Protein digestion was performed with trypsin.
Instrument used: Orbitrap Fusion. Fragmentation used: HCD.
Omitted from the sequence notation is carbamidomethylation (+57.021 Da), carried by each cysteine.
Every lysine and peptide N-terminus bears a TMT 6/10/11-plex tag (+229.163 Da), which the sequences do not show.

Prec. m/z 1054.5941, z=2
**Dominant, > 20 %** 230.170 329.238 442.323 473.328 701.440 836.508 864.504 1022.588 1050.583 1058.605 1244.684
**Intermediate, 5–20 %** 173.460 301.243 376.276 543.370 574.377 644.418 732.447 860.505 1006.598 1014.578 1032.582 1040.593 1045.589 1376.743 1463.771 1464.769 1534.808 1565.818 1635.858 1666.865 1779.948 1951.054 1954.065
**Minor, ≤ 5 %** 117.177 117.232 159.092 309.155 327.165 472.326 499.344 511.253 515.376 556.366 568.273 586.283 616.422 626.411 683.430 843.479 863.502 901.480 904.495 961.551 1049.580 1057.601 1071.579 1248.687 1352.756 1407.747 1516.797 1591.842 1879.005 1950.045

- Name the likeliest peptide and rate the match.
  VLTTGYWPTQSATPK (0.99)

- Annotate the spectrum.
  376.28 -> y1 | 473.33 -> y2 | 574.38 -> y3 | 732.45 -> y5 | 860.51 -> y6 | 961.55 -> y7 | 1058.61 -> y8 | 1244.68 -> y9 | 1407.75 -> y10 | 1464.77 -> y11 | 1565.82 -> y12 | 1666.87 -> y13 | 1779.95 -> y14 | 329.24 -> b1 | 442.32 -> b2 | 543.37 -> b3 | 644.42 -> b4 | 701.44 -> b5 | 864.50 -> b6 | 1050.58 -> b7 | 1248.69 -> b9 | 1376.74 -> b10 | 1463.77 -> b11 | 1534.81 -> b12 | 1635.86 -> b13 | 556.37 -> y3-H2O | 843.48 -> y6-NH3 | 1040.59 -> y8-H2O | 626.41 -> b4-H2O | 683.43 -> b5-H2O | 1516.80 -> b12-H2O | 301.24 -> a1 | 515.38 -> a3 | 616.42 -> a4 | 836.51 -> a6 | 1022.59 -> a7 | 1045.59 -> precursor-H2O^2 | 309.16 -> internal PTQ-H2O | 327.17 -> internal PTQ | 586.28 -> internal PTQSAT | 159.09 -> imm. W | 230.17 -> cleaved tag

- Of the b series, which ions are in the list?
  b1, b2, b3, b4, b5, b6, b7, b9, b10, b11, b12 and b13.

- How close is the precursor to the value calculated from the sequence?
  With a calculated m/z of 1054.5932, the error comes to +0.8 ppm.